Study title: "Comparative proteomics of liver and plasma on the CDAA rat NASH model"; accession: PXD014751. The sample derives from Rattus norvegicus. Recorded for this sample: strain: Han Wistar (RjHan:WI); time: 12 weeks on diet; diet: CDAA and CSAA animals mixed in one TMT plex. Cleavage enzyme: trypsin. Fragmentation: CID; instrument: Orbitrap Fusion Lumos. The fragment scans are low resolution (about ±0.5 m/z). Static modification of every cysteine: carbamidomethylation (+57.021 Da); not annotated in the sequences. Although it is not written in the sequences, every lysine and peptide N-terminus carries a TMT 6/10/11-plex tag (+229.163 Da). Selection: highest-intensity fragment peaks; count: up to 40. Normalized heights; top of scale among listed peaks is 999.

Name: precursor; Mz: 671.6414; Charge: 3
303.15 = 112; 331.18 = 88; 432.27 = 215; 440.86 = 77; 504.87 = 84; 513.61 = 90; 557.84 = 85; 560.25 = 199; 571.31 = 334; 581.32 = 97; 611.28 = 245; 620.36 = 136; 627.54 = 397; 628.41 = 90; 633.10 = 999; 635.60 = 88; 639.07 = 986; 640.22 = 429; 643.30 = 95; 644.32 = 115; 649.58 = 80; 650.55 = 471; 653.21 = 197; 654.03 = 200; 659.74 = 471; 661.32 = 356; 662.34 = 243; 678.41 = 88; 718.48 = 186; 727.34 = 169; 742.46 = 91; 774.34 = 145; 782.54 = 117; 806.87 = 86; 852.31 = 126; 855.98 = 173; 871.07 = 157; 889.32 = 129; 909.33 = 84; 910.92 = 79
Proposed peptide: TPS(ph)QEGSQDLTQEQR
Posterior probability: 75%
Other possibilities: T(ph)PSQEGSQDLTQEQR (15%)
Same sequence; the site is what is uncertain.
Precursor neutral mass: 2011.902 Da
Matched peaks (top candidate):
303.15 = 112 [y2]; 331.18 = 88 [b1]; 432.27 = 215 [y3]; 440.86 = 77 [?]; 504.87 = 84 [?]; 513.61 = 90 [?]; 557.84 = 85 [?]; 560.25 = 199 [y4]; 571.31 = 334 [b9-H3PO4++]; 581.32 = 97 [y10++]; 611.28 = 245 [b9-H2O++]; 620.36 = 136 [b9++]; 627.54 = 397 [?]; 628.41 = 90 [?]; 633.10 = 999 [?]; 635.60 = 88 [?]; 639.07 = 986 [prec-H3PO4+++]; 640.22 = 429 [?]; 643.30 = 95 [y5-H2O]; 644.32 = 115 [y5-NH3]; 649.58 = 80 [?]; 650.55 = 471 [?]; 653.21 = 197 [?]; 654.03 = 200 [?]; 659.74 = 471 [?]; 661.32 = 356 [y5]; 662.34 = 243 [?]; 678.41 = 88 [b11-H3PO4++]; 718.48 = 186 [b11-H2O++]; 727.34 = 169 [b11++]; 742.46 = 91 [b12-H3PO4++]; 774.34 = 145 [y6]; 782.54 = 117 [b12-H2O++]; 806.87 = 86 [b13-H3PO4++]; 852.31 = 126 [b5]; 855.98 = 173 [b13++]; 871.07 = 157 [b14-H3PO4++]; 889.32 = 129 [y7]; 909.33 = 84 [b6]; 910.92 = 79 [b14-H2O++]